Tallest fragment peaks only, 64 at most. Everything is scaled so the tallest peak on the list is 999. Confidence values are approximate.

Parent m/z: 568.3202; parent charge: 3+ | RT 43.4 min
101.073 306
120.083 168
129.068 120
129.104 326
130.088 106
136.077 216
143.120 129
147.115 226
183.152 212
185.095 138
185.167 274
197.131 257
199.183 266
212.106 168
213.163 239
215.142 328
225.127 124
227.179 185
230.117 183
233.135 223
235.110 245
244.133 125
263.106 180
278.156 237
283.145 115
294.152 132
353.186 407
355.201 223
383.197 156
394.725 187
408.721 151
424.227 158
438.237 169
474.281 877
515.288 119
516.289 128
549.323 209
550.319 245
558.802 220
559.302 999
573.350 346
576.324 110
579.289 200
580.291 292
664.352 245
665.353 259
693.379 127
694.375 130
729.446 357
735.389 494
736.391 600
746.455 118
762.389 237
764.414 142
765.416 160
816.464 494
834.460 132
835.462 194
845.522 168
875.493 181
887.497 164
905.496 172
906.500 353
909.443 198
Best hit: PIKGYEGAASGVVPVMK
Confidence: 90%
Chemical formula: C77H127N19O22S
Theoretical neutral mass: 1701.9124 Da
Mass error: +15.5 ppm
Explained intensity: 23%
Bonds covered: 6 of 16
Precursor neutral mass: 1701.939 Da
Peptide ends: one end was not made by the enzyme
Residues the ladder does not order: P1-A8, A9-S10, G11-V12, P14-V15
Ion assignments: {"y_1-H2O": 129.104, "y_1-NH3": 130.088, "imm Y": 136.077, "y_1": 147.115, "a_2": 183.152, "AAS-H2O internal": 212.106, "AAS internal": 230.117, "SGV internal": 244.133, "y_2": 278.156, "b_8++": 408.721, "y_4": 474.281, "y_5": 573.350, "y_7": 729.446}

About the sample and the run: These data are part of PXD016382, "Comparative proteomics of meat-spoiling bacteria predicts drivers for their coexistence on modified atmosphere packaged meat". Recorded for this sample: material: bacterial cells; medium: meat simulation medium; time: exponential growth phase. The digesting enzyme was trypsin. Instrument used: Q Exactive HF-X. Fragmentation used: HCD.